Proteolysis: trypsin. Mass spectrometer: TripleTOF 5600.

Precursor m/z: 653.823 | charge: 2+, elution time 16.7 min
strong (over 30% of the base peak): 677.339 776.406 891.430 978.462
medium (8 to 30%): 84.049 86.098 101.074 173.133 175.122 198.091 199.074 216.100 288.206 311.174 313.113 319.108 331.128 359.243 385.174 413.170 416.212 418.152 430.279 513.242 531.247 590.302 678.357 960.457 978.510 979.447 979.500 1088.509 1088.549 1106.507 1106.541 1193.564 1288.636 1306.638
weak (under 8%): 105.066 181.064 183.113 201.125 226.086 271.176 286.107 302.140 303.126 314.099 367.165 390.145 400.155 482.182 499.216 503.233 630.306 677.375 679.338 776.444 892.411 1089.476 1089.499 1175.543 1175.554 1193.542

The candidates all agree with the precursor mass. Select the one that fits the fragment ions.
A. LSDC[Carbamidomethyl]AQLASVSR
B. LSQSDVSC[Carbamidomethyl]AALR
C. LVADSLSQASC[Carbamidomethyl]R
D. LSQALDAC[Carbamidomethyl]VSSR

B; LSQSDVSC[Carbamidomethyl]AALR.

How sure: firm
Explained peaks: L/I immonium 86.098, y(1) 175.122, b(2)-H2O 183.113, b(2) 201.125, internal SQ 216.100, y(2)-NH3 271.176, y(2) 288.206, b(3)-H2O 311.174, internal QSD-H2O 313.113, internal SC[Carbamidomethyl]A 319.108, internal QSD 331.128, y(3) 359.243, internal SC[Carbamidomethyl]AA 390.145, b(4) 416.212, y(4) 430.279, b(5) 531.247, y(5) 590.302, b(6) 630.306, y(6) 677.339, y(7) 776.406, y(8) 891.430, y(9)-H2O 960.457, y(9) 978.462, y(10)-H2O 1088.509, y(10)-NH3 1089.499, y(10) 1106.541, y(11)-H2O 1175.543, y(11) 1193.564, precursor 1306.638